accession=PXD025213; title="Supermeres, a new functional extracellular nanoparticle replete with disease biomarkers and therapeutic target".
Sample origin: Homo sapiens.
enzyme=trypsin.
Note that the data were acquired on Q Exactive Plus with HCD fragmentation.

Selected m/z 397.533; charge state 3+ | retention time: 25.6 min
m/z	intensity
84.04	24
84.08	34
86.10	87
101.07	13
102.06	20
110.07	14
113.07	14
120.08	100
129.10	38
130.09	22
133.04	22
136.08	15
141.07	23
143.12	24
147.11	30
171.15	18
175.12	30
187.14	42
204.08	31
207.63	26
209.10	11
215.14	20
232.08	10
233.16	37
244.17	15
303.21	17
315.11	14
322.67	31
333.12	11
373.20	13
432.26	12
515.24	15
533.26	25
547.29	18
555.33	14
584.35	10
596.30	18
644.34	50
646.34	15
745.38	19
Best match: C(cam)ATITPDEKR, 0.99
Mods: carbamidomethylation on C1 | Chemical formula: C48H83N15O18S | Intensity explained: 47% | Source protein: Isocitrate dehydrogenase [NADP] cytoplasmic (IDH1, O75874) | Precursor neutral mass: 1189.577 Da | Order taken from the database: C1-A2
What each peak is: immonium E-H2O 84.04, immonium K-NH3 84.08, immonium L/I 86.10, immonium E 102.06, a1 133.04, y1 175.12, a2 204.08, y3-H2O++ 207.63, b2 232.08, y2 303.21, b3-H2O 315.11, y5++ 322.67, b3 333.12, y6++ 373.20, y3 432.26, y4 547.29, y5 644.34, y6 745.38